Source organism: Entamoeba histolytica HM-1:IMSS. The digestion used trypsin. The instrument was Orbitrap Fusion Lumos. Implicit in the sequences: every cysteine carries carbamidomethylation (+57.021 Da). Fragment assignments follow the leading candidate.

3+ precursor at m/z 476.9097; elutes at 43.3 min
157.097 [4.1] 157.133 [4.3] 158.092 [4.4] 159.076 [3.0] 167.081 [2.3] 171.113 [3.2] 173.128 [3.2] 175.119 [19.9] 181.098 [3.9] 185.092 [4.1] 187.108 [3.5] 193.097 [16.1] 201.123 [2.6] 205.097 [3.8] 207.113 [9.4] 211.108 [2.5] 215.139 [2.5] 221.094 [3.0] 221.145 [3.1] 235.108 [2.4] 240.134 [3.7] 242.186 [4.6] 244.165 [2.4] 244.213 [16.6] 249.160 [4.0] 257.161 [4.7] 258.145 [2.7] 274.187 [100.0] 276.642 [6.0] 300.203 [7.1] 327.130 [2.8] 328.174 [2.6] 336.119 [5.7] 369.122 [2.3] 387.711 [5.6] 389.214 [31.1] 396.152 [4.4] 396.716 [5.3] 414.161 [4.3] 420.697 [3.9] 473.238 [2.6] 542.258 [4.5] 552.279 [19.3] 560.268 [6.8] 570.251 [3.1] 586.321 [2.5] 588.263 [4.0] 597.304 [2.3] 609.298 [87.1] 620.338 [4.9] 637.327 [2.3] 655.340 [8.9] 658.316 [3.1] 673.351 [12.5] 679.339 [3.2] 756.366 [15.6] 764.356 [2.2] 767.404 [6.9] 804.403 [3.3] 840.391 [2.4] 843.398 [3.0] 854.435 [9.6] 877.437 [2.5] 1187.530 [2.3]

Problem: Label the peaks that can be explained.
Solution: 175.119 (y1+ +R) | 274.187 (y2+ +V) | 389.214 (y3+ +D) | 552.279 (y4+ +Y) | 276.642 (y4++) | 609.298 (y5+ +G) | 756.366 (y6+ +F) | 843.398 (y7+ +S) | 1187.530 (y11+) | 658.316 (y12++ +K) | 242.186 (b2+ +IK) | 586.321 (b6+) | 673.351 (b7+ +S) | 877.437 (b9+ +FG) | 158.092 (y1-NH3+) | 257.161 (y2-NH3+) | 655.340 (b7-H2O+) | 328.174 (b7-H2O++) | 159.076 (int(GT)) | 193.097 (int(GY-CO)) | 205.097 (int(FG)) | 207.113 (int(SF-CO)) | 221.094 (int(GY)) | 235.108 (int(SF)) | 240.134 (int(KE-H2O)) | 258.145 (int(KE)) | 336.119 (int(GYD))

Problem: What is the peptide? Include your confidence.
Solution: IKEGTGSFGYDVR (confidence 99%)

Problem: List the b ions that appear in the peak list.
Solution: b2, b6, b7 and b9.

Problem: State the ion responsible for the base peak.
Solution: Assignment for m/z 274.187: y2+, i.e. the last 2 residues (VR), charge 1+.

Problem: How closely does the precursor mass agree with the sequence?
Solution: +1.9 ppm, based on a calculated m/z of 476.9088.